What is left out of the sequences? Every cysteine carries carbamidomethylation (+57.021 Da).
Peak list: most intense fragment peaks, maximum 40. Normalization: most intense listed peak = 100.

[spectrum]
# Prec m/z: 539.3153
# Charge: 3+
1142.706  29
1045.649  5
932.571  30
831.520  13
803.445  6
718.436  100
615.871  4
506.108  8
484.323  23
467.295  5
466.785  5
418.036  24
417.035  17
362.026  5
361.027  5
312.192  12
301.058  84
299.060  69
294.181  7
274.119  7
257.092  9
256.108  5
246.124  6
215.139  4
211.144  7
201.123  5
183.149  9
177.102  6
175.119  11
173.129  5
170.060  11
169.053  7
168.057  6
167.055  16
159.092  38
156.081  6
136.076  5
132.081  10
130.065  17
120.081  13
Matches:
* WSLSPLTLPHPLVR - almost certain, 99%
PTMs: none
Theoretical neutral mass: 1614.9246 Da
Mass error: -0.3 ppm
Intensity explained: 50%
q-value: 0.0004
Protein match: Ribosomal RNA large subunit methyltransferase H (rlmH, Q9HX23)
Location: 121-134
Taxon: Pseudomonas aeruginosa
Precursor neutral mass: 1614.924 Da
Ion assignments:
175.119,y1 +R
484.323,y4 +PLV
718.436,y6 +PH
831.520,y7 +L
932.571,y8 +T
466.785,y8^2
1045.649,y9 +L
1142.706,y10 +P
274.119,b2 +WS
467.295,y4-17
256.108,b2-18
246.124,a2
173.129,int SL-28
183.149,int PL-28
201.123,int SL
211.144,int PL
215.139,int LT
294.181,int PLT-18
312.192,int PLT
159.092,imm(W)

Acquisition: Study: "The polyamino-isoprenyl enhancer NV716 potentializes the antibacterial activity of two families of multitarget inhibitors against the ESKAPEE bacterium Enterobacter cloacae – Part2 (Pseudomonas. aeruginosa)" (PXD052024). Sample source (organism): Pseudomonas aeruginosa BWHPSA046. Sample conditions: strain: PAO1; material: total cell lysate; extract: streptavidin enrichment of desthiobiotin-clicked proteins. The digestion used trypsin. The mass spectrometer was Q Exactive Plus. These are deconvoluted peaks, so an ion of higher charge, the precursor included, can appear at its 1+ m/z.